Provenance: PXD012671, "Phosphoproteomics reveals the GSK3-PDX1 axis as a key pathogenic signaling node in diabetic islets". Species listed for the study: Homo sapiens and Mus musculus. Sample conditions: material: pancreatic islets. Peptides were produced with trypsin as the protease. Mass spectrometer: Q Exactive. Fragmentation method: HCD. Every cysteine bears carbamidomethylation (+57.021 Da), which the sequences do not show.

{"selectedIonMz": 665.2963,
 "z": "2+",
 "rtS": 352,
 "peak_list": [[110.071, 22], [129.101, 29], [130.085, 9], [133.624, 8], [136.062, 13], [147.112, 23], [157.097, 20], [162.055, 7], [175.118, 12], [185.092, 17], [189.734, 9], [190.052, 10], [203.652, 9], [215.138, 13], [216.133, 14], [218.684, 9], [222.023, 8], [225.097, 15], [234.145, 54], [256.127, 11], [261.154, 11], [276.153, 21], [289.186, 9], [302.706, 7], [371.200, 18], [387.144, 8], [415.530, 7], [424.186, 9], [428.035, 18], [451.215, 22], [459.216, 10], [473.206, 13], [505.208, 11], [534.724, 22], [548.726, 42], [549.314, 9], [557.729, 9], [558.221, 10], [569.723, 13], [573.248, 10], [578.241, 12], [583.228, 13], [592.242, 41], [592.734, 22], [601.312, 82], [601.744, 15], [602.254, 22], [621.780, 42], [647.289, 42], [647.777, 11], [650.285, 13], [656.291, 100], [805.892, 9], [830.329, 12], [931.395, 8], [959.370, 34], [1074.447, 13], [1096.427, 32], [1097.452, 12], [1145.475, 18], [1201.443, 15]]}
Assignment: SPAECREEHSK - almost certain, 99%
Modifications: only the fixed ones
Molecular formula: C52H84N18O21S
Calculated mass: 1328.5779 Da
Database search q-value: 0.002
Protein: 182 kDa tankyrase-1-binding protein (TNKS1BP1, Q9C0C2)
Position in protein: 228-238
Organism: Homo sapiens
Neutral mass: 1328.578 Da
Order taken from the database: C5-E7
What each peak is: 110.071 -> imm(H), 129.101 -> y1-H2O, 130.085 -> y1-NH3, 147.112 -> y1, 157.097 -> a2, 185.092 -> b2, 216.133 -> y2-H2O, 225.097 -> int(HS), 234.145 -> y2, 256.127 -> b3, 371.200 -> y3, 473.206 -> y7²⁺, 548.726 -> b9²⁺, 573.248 -> y9²⁺, 583.228 -> b10-H2O²⁺, 592.242 -> b10²⁺, 621.780 -> y10²⁺, 656.291 -> parent-H2O²⁺, 830.329 -> b7, 959.370 -> b8, 1074.447 -> y8, 1096.427 -> b9, 1145.475 -> y9